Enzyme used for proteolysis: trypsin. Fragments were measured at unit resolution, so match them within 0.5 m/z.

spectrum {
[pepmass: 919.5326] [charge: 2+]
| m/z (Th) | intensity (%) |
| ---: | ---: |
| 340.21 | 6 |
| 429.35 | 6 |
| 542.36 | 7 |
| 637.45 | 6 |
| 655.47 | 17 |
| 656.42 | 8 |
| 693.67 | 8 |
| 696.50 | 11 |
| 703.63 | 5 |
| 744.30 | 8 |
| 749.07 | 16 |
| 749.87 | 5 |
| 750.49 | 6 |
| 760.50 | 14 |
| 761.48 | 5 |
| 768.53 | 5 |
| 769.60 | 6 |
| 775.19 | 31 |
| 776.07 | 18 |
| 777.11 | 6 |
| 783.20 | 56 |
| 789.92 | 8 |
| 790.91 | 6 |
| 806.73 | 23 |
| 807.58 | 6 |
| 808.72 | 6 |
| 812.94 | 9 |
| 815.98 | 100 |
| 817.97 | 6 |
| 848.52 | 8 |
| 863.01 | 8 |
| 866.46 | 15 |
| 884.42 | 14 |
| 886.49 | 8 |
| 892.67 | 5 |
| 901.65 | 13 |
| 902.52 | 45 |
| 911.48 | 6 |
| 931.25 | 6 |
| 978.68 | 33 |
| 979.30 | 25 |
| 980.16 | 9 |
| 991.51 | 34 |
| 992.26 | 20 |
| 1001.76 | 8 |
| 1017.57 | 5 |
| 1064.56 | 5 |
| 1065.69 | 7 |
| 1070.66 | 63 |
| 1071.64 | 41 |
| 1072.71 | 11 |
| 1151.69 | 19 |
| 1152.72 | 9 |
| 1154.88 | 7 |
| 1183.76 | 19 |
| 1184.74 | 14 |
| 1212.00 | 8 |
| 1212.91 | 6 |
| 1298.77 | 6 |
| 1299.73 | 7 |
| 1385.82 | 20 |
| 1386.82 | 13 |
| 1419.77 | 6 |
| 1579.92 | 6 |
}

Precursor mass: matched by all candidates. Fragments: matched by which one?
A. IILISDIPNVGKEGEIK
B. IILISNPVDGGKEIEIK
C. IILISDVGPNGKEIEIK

Answer: A, IILISDIPNVGKEGEIK.

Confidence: confident, 99%
Interpreted peaks: 1070.66 = y10; 1071.64 = y10 iso1; 806.73 = y15^2; 1385.82 = y13; 1183.76 = y11; 655.47 = b6; 760.50 = y7; 1184.74 = y11 iso1; 1386.82 = y13 iso1; 863.01 = y16^2; 693.67 = y13^2; 656.42 = b6 iso1; 1298.77 = y12; 340.21 = b3; 750.49 = b7-H2O; 637.45 = b6-H2O; 429.35 = y4-NH3; 768.53 = b7; 761.48 = y7 iso1; 703.63 = y6